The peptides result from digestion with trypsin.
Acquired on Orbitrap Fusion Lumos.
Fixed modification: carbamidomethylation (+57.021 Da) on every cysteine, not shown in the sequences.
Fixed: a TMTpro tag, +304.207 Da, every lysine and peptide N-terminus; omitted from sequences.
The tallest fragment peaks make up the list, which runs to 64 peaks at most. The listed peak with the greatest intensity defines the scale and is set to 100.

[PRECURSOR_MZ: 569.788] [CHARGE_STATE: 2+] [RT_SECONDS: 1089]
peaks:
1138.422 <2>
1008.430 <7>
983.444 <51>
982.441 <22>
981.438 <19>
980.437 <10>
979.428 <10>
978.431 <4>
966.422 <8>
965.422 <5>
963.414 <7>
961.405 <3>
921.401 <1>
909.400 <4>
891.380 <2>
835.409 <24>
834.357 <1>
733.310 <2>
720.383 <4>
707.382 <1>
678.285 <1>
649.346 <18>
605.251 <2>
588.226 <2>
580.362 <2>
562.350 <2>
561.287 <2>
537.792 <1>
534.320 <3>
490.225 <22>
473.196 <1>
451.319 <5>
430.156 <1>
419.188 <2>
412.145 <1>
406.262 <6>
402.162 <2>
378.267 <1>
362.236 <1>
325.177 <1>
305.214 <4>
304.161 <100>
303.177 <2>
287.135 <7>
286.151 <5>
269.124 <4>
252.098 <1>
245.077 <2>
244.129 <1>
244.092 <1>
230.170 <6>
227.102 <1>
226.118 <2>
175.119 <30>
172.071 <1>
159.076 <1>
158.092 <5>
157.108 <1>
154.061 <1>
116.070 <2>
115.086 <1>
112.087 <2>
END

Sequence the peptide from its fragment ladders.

Precursor: m/z 569.788; charge: 2+; neutral mass: 1137.561 Da.

y series, reading in from the C-terminus, initial value water plus a proton (19.018):
y1 175.119: +156.101 = R
y2 304.161: +129.042 = E
y3 419.188: +115.027 = D
y4 490.225: +71.037 = A
y5 605.251: +115.026 = D
y6 733.310: +128.059 = Q
Gap from the last y ion to MH+: 405.26 = T with the terminal +304.21

The b-ion series, read from the N-terminus, with a start of 1.007 (one proton):
b1 406.262: +405.255 = T with the terminal +304.21
b2 534.320: +128.058 = Q
b3 649.346: +115.026 = D
b4 720.383: +71.037 = A
b5 835.409: +115.026 = D
Gap between the last b ion and the whole peptide (MH+, less water): 285.15 = a gap that could be E + R, or V + W

Result: TQDADER, 1137.559 Da (calculated).

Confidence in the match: 99%
Identified fragments: 304.16 -> y2; 175.12 -> y1; 835.41 -> b5; 490.23 -> y4; 649.35 -> b3; 287.14 -> y2-NH3; 406.26 -> b1; 286.15 -> y2-H2O; 158.09 -> y1-NH3; 720.38 -> b4; 305.21 -> tag ion; 534.32 -> b2; 419.19 -> y3; 245.08 -> int DE; 112.09 -> imm R-NH3; 605.25 -> y5; 733.31 -> y6; 588.23 -> y5-NH3; 402.16 -> y3-NH3; 430.16 -> int QDAD; 378.27 -> a1; 473.20 -> y4-NH3; 244.09 -> int QD; 157.11 -> y1-H2O